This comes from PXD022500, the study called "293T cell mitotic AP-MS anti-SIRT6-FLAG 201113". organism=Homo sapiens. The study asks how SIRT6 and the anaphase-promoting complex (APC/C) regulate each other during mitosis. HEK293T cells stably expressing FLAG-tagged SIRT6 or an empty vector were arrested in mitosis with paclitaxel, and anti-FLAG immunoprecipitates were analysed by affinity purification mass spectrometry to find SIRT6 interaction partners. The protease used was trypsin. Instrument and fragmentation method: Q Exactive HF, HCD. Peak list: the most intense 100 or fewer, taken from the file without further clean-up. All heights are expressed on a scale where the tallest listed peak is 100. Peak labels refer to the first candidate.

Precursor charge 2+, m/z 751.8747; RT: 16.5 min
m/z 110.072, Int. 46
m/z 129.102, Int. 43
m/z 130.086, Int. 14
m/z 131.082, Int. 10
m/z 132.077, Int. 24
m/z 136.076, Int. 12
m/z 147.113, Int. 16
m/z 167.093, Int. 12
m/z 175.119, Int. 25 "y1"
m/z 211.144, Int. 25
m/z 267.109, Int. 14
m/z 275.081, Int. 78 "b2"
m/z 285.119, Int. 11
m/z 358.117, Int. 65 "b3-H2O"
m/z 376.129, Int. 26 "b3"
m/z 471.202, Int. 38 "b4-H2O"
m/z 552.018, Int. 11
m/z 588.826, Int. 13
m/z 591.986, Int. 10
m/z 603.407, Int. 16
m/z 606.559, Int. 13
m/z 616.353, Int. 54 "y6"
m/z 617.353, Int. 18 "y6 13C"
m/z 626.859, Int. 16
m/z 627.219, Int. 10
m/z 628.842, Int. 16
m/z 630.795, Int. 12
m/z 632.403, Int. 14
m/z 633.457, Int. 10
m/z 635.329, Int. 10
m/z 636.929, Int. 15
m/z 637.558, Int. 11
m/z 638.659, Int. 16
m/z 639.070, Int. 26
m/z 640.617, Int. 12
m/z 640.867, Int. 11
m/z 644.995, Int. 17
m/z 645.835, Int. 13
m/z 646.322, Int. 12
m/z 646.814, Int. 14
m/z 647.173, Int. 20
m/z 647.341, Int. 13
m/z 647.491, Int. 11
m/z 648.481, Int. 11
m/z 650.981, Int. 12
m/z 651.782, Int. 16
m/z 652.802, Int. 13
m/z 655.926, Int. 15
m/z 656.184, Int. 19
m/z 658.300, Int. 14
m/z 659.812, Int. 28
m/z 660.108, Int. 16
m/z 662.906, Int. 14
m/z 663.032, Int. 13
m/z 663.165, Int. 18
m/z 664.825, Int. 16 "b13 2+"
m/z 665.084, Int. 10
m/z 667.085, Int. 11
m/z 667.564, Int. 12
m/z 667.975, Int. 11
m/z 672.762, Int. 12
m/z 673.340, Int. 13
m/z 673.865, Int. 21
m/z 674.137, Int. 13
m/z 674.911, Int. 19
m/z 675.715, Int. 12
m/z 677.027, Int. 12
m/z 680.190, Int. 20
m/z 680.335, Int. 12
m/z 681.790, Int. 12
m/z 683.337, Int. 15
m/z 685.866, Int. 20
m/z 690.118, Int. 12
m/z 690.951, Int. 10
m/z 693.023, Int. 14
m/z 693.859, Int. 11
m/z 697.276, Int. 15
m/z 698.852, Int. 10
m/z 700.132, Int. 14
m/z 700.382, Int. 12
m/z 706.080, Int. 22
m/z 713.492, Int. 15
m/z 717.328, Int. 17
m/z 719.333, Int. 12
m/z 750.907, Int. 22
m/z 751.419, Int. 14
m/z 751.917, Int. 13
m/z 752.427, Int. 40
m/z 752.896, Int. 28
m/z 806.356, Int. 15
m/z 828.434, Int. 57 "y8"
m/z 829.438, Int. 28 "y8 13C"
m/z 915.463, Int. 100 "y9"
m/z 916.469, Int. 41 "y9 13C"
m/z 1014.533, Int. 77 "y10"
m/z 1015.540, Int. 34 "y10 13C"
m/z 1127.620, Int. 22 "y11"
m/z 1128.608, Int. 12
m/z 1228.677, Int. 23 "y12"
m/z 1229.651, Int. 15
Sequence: NC[+57.0215]TIVSPDAGGAK[+57.0215]R
Match probability: 70%
Neutral mass: 1501.735 Da